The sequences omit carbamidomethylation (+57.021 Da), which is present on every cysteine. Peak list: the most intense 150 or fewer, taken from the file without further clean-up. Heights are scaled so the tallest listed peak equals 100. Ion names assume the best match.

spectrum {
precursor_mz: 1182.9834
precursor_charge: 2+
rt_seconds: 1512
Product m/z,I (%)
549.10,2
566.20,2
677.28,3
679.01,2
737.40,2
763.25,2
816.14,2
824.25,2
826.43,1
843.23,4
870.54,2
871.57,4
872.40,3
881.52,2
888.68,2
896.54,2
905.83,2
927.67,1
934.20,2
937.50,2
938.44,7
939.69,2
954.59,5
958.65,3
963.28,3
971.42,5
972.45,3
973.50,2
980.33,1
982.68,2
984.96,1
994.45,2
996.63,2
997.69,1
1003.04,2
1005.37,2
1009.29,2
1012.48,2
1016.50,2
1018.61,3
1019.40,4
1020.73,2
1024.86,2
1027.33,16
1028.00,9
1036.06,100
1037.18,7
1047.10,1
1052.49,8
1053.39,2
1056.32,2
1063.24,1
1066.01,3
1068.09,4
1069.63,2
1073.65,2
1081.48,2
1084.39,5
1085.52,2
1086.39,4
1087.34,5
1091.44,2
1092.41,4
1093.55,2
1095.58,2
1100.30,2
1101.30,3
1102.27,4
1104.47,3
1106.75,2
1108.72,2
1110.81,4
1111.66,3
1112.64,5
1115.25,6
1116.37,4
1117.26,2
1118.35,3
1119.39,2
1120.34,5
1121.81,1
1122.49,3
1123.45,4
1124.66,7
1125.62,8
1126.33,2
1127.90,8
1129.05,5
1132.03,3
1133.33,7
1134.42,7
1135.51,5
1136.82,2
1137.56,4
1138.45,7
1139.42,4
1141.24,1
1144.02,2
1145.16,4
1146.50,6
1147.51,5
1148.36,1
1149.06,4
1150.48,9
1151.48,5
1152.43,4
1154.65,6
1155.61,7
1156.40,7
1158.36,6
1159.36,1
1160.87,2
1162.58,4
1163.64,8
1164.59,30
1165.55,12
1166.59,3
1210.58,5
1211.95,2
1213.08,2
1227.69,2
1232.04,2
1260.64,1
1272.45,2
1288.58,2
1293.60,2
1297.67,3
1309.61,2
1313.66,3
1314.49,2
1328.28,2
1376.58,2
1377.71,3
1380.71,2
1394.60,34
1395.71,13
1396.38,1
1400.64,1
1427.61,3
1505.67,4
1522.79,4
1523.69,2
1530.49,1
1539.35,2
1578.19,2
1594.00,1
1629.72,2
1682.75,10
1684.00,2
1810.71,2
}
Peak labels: 938.44 y9, 1052.49 y10 +N, 1123.45 y11 +A, 1210.58 y12 +S, 1297.67 y13 +S, 1394.60 y14 +P, 1522.79 y15 +Q, 1682.75 y16 +C, 1810.71 y17 +Q, 1036.06 y19²⁺ +PY, 971.42 b7, 1155.61 b9 +PS, 1313.66 b11 +SA, 1427.61 b12 +N, 1505.67 y15-NH3, 1137.56 b9-H2O, 1138.45 b9-NH3, 972.45 b7 isotope, 1053.39 y10 isotope, 1139.42 b9-NH3 isotope, 1314.49 b11 isotope, 1395.71 y14 isotope
Candidate: YMPYQCQPSSANGGSSTCNQK
Confidence: confident
Other possibilities: none close
Calculated monoisotopic mass: 2363.9569 Da; Error: -2.0 ppm; Explained intensity: 35%; Cleavages seen: 10 of 20; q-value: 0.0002; Protein: Sulfotransferase (CHLRE_03g181000v5, A0A2K3DXR0); Location: 89-109; Protein's organism: Chlamydomonas reinhardtii; Residues whose order the peaks leave open: Y1-M2, P3-Y4, G13-K21

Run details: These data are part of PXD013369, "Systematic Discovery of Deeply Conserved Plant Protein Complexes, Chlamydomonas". Biological source: Chlamydomonas reinhardtii. Enzymatic digestion was performed using trypsin. Precursor fragmentation: CID. Fragment m/z values are accurate only to about 0.5.